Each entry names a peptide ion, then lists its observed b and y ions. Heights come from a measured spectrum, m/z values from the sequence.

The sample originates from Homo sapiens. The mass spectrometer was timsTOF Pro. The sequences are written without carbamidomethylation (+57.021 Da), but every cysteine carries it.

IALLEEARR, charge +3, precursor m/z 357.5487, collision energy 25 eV
266.154(80.8) y4(2+)
330.675(50.8) y5(2+)
387.217(70.8) y6(2+)
402.257(23.8) y3
443.759(57.7) y7(2+)
479.277(64.6) y8(2+)
531.300(100.0) y4
660.342(61.5) y5
773.426(40.8) y6
886.510(19.2) y7

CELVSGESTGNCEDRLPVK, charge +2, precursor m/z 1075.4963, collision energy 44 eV
290.081(78.4) b2
343.234(100.0) y3
403.165(88.2) b3
502.233(21.6) b4
589.265(45.1) b5
612.419(98.0) y5
727.446(43.1) y6
775.329(86.3) b7
963.409(78.4) b9
1288.631(80.4) y11

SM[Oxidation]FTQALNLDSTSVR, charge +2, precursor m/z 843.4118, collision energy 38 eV
235.075(100.0) b2
382.143(55.8) b3
483.191(100.0) b4
611.249(50.0) b5
664.326(100.0) y6
682.286(53.9) b6
777.410(21.2) y7
795.371(40.4) b7
891.453(48.1) y8
909.413(86.5) b8
1004.537(19.2) y9

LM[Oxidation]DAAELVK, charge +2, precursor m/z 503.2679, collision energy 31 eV
246.181(29.8) y2
359.265(45.2) y3
376.154(98.8) b3
447.191(89.3) b4
488.308(73.8) y4
559.345(34.5) y5
630.382(51.2) y6
647.271(60.7) b6
745.409(100.0) y7
892.444(63.1) y8

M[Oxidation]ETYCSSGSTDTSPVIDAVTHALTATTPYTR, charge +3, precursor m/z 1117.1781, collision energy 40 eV
277.085(54.6) b2
378.133(100.0) b3
536.283(75.6) y4
541.196(74.4) b4
637.330(36.0) y5
666.849(52.3) y12(2+)
701.227(80.2) b5
738.378(26.7) y6
751.902(62.8) y14(2+)
788.259(29.1) b6
809.415(65.1) y7
875.291(52.3) b7
910.463(60.4) y8
932.312(31.4) b8
964.018(72.1) y18(2+)
1007.534(60.4) y19(2+)
1019.344(44.2) b9
1023.547(23.3) y9
1058.058(73.2) y20(2+)
1094.584(39.5) y10
1115.571(82.6) y21(2+)
1120.392(36.0) b10
1128.475(46.5) b21(2+)
1166.095(65.1) y22(2+)
1209.611(62.8) y23(2+)
1231.643(30.2) y11
1235.419(44.2) b11
1238.122(89.6) y24(2+)
1281.638(40.7) y25(2+)
1325.154(48.8) y26(2+)
1336.467(69.8) b12
1405.169(26.7) y27(2+)
1486.701(68.6) y28(2+)

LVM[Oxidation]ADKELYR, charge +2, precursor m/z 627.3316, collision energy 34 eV
213.160(45.0) b2
338.182(25.7) y2
360.195(26.2) b3
451.266(36.6) y3
546.259(13.4) b5
580.309(39.1) y4
708.404(100.0) y5
803.397(21.3) b7
823.431(58.9) y6
894.468(40.1) y7
916.481(21.3) b8
1041.503(24.3) y8
1079.544(11.9) b9